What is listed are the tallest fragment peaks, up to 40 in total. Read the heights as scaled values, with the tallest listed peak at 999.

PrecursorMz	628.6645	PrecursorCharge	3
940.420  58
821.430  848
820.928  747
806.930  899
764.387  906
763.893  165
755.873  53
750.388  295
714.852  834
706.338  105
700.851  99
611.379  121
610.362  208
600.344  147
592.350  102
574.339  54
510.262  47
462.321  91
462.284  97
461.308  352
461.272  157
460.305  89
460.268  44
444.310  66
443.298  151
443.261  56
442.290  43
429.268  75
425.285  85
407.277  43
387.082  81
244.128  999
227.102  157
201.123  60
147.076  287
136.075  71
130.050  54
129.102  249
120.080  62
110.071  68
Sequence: [Gln->pyro-Glu]-QEHTYRVVRFEVIPQ - fairly confident
PTMs: cyclisation to pyroglutamate on the N-terminus | Formula: C86H130N24O24 | Precursor error: +1.4 ppm | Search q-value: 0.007 | Protein match: Transmembrane 9 superfamily member 4 (TM9SF4, Q92544) | Location: 198-212
Assignments:
110.071  Imm-H
120.080  Imm-F
130.050  y1-NH3
136.075  Imm-Y
147.076  y1
227.102  y2-NH3
244.128  y2
706.338  b11-NH3^2
714.852  b11^2
755.873  b12-NH3^2
764.387  b12^2
820.928  b13^2
821.430  b13^2 isotope

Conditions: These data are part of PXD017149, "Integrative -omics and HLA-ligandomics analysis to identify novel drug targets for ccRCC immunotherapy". Biological source: Homo sapiens. Recorded for this sample: material: tumor tissue; clinical group: clear cell renal cell carcinoma; extract: HLA class II peptides (Tü39 and L243 immunoprecipitation). Digestion enzyme: none used. MS2 spectra: HCD, acquired on LTQ Orbitrap.